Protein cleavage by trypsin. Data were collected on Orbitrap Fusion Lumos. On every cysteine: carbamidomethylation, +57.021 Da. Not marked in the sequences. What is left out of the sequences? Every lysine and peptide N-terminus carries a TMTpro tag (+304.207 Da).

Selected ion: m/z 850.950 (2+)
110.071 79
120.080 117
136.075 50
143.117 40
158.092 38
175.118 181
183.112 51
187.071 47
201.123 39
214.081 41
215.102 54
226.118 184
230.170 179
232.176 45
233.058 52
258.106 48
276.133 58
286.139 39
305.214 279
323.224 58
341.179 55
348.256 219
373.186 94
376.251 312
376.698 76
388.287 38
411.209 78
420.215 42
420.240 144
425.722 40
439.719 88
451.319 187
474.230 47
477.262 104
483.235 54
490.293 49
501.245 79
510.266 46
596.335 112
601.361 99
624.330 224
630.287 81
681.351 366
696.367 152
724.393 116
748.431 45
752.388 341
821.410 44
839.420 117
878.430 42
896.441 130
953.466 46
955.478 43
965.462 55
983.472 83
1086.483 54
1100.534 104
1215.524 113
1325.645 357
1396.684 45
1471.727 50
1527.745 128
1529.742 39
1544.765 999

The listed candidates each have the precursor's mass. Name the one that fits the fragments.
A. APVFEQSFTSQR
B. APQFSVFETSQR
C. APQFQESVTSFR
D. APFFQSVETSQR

C fits best. Matches among the b and y ions: 3 for A, 7 for B, 9 for C and 3 for D.

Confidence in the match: 0.99
Peak annotations:
ion	m/z
immonium F	120.08
y1-NH3	158.09
y1	175.12
cleaved tag	305.21
a1	348.26
PQF internal	373.19
b1	376.25
PQFQ internal	501.25
y4	510.27
b3	601.36
PQFQE internal	630.29
y6	696.37
b4	748.43
y8	953.47
y9	1100.53
y11	1325.65